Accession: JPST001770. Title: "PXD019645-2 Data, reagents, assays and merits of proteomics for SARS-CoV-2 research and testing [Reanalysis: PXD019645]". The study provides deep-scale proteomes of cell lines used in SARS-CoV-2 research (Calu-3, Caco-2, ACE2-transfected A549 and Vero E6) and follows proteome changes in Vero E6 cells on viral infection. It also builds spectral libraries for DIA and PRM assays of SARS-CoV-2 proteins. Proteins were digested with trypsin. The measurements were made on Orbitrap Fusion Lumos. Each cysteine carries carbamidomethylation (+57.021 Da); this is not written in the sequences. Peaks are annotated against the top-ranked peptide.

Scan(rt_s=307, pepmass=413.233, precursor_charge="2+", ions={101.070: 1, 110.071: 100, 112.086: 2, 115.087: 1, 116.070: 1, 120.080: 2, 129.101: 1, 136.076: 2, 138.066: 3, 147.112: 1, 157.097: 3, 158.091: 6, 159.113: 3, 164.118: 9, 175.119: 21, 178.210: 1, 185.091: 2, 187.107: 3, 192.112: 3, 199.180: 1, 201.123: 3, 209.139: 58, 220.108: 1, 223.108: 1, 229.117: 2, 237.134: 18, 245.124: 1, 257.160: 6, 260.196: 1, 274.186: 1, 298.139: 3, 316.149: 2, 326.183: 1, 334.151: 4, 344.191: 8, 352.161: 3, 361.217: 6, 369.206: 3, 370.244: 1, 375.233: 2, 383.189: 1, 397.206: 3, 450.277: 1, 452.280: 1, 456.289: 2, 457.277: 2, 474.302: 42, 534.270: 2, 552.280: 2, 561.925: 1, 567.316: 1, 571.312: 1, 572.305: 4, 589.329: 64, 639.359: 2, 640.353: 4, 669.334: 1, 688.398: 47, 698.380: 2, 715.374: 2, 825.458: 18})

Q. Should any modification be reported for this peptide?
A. Modifications to report: none.

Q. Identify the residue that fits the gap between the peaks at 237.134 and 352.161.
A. Spacing 115.027 -> aspartate (D), residue mass 115.027.

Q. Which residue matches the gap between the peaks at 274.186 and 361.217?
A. The spacing comes out at 87.031. That corresponds to serine (S), residue mass 87.032.

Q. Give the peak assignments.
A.
mz,ion
110.071,Imm-H
112.086,Imm-R-NH3
158.091,y(1)-NH3
159.113,internal SV-CO
175.119,y(1)
187.107,internal SV
201.123,internal IS
209.139,a(2)
229.117,internal DI
237.134,b(2)
257.160,y(2)-NH3
274.186,y(2)
298.139,internal DIS-H2O
316.149,internal DIS
334.151,b(3)-H2O
344.191,y(3)-NH3
352.161,b(3)
361.217,y(3)
456.289,y(4)-H2O
457.277,y(4)-NH3
474.302,y(4)
534.270,b(5)-H2O
552.280,b(5)
572.305,y(5)-NH3
589.329,y(5)
688.398,y(6)
825.458,prec

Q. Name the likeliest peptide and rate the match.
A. HVDISVR
P(correct): 99%
Other contenders: -

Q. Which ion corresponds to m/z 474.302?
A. m/z 474.302 = y(4); the last 4 residues (ISVR), charge 1+.